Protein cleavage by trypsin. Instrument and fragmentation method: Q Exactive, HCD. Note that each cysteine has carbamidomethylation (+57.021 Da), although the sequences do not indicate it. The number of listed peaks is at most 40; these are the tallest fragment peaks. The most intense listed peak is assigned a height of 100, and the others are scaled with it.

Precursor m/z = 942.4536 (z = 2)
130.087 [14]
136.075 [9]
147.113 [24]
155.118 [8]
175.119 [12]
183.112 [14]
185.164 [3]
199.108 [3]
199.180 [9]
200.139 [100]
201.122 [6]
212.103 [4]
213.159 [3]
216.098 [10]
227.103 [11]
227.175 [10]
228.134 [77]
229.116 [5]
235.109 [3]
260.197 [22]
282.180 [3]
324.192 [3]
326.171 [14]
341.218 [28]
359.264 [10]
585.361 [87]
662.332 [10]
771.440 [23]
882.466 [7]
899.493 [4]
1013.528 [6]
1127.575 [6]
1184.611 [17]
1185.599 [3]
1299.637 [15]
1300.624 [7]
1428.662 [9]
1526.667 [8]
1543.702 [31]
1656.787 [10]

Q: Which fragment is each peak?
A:
147.11	y1 +K
260.20	y2 +L
359.26	y3 +V
585.36	y5 +PE
771.44	y6 +W
899.49	y7 +Q
1127.58	y9 +NN
1184.61	y10 +G
1299.64	y11 +D
1543.70	y13 +DE
1656.79	y14 +I
228.13	b2 +NL
341.22	b3 +I
130.09	y1-NH3
882.47	y7-NH3
1526.67	y13-NH3
324.19	b3-NH3
200.14	a2
185.16	internal-VL-CO
199.11	internal-PE-CO
199.18	internal-LI-CO
201.12	internal-ID-CO
213.16	internal-VL
227.10	internal-PE
227.18	internal-LI
229.12	internal-ID
326.17	internal-PEV

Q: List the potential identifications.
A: NLIDEDGNNQWPEVLK
ID confidence: fairly confident, 90%

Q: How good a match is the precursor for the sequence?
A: The calculated m/z comes out at 942.4603, for an error of -7.1 ppm.